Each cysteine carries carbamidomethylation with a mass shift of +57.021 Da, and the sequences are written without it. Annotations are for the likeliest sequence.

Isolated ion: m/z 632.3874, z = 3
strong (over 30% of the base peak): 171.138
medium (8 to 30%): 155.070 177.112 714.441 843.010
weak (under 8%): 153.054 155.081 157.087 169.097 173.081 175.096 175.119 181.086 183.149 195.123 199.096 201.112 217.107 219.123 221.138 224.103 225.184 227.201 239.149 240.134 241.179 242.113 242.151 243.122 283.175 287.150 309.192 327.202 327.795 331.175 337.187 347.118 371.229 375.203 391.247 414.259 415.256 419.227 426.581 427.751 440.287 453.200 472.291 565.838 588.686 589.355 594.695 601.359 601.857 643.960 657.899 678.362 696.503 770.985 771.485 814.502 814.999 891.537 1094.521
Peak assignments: 175.119 = y1 | 565.838 = y9^2 | 601.359 = y10^2 | 657.899 = y11^2 | 714.441 = y12^2 | 770.985 = y13^2 | 814.502 = y14^2 | 843.010 = y15^2 | 891.537 = y16^2 | 594.695 = y16^3 | 337.187 = b4-H2O | 183.149 = a2 | 601.857 = y10^2 isotope | 771.485 = y13^2 isotope | 814.999 = y14^2 isotope
Ranked matches:
#1 LPGSILLALLDRLPTFR | 0.99
Theoretical neutral mass: 1894.1404 Da; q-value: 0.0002; Taxon: Drosophila melanogaster; Measured neutral mass: 1894.140 Da; Order not shown by the fragments: L9-F16

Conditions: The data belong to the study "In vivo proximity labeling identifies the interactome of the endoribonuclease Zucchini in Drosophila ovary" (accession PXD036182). The origin of the sample is Drosophila melanogaster. TurboID proximity labeling in Drosophila ovaries was used to map the proximal proteome of the piRNA biogenesis endoribonuclease Zucchini (Zuc). Biotinylated peptides from ovaries expressing Zuc-TurboID were compared with a control TurboID construct, here a nuclear export signal (NES) TurboID. Sample conditions: material: ovary; genotype: transgenic Zucchini-TurboID; treatment: bait: Zucchini-TurboID; extract: streptavidin-enriched biotinylated peptides. Protease for the digest: trypsin. These are HCD spectra acquired on Orbitrap Eclipse.